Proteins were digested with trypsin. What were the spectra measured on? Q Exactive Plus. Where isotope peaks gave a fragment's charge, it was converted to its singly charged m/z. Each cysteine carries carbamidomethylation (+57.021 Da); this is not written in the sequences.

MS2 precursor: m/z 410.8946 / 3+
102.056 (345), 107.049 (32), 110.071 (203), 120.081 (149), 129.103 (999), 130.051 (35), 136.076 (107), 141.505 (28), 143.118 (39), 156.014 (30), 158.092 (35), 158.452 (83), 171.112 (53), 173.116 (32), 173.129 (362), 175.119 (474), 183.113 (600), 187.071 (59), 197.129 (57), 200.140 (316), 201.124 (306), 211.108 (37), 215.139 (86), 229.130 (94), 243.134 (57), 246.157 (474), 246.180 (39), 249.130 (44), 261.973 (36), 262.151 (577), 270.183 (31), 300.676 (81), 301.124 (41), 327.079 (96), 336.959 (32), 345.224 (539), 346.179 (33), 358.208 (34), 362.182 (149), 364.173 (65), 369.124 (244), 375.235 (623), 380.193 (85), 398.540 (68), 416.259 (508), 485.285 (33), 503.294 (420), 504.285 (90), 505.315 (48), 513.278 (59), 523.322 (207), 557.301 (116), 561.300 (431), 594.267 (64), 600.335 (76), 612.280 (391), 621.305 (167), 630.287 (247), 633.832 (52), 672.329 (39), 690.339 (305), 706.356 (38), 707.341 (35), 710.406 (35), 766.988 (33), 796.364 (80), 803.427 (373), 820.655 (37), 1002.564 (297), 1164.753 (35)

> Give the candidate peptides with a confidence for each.
EVAKIEGEISR
Confidence: confident
Other possibilities: none in contention

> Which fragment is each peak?
mz,ion
175.12,y1+
262.15,y2+
375.24,y3+
561.30,y5+
690.34,y6+
803.43,y7+
1002.56,y9+
158.09,y1-NH3+
358.21,y3-NH3+
672.33,y6-H2O+
211.11,b2-H2O+
523.32,b5-H2O+
102.06,a1+
201.12,a2+

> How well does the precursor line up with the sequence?
The error is +0.3 ppm, given a calculated m/z of 410.8945.

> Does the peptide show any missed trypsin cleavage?
Total missed: 1 (after K4).

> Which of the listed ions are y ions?
y1, y2, y3, y5, y6, y7 and y9.